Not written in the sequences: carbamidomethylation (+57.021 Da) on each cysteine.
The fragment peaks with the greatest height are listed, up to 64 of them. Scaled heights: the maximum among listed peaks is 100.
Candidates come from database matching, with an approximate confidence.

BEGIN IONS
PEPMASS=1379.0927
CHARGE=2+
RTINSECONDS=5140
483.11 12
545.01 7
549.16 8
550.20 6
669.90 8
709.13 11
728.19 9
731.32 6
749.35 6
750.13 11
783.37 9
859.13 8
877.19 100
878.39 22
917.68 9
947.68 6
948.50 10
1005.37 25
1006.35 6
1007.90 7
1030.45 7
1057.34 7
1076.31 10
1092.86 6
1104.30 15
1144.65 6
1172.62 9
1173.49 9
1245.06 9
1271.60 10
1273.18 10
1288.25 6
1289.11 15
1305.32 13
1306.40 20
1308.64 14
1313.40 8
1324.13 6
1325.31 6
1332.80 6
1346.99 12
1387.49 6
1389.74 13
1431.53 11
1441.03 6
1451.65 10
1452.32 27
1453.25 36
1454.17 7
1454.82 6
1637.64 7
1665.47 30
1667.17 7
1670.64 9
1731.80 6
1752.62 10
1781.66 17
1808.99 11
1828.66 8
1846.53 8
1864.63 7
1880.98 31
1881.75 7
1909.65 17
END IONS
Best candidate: NVGSFDNNDENVGSGM(ox)VGAPACGDVMK (90%)
Molecular formula: C110H173N33O44S3
Calculated monoisotopic mass: 2756.1476 Da
Mass error: +8.4 ppm
Share of listed intensity explained: 48%
Bonds covered: 10 of 26
Organism: Escherichia coli
Precursor neutral mass: 2756.171 Da
Stretches of unproven order: N1-N8, D9-E10, N11-V12, G13-S14, G15-M16, P20-A21, G23-K27
Identified fragments: y_5 at 549.16; y_6 at 709.13; y_8-H2O at 859.13; y_8 at 877.19; y_8 iso1 at 878.39; y_9 at 948.50; y_10 at 1005.37; y_10 iso1 at 1006.35; y_11 at 1104.30; b_12-NH3 at 1288.25; b_12 at 1305.32; y_13 at 1308.64; b_14-H2O at 1431.53; y_15 at 1452.32; y_17 at 1665.47; b_17 at 1752.62; a_18 at 1781.66; b_19 at 1880.98; y_19 at 1909.65

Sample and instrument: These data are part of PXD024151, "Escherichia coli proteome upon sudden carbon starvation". The specimen is from Escherichia coli. Cells lysed in urea/SDS with bead beating, reduced, alkylated, S-trap trypsin digestion, C18 desalting; nano reversed-phase C18 LC, 150 min gradient, LTQ Orbitrap Elite data-dependent top-20 CID. Sample details: material: cells. Cleaved with trypsin. Instrument: LTQ Orbitrap Elite, CID. MS2 resolution: low (0.5 m/z tolerance).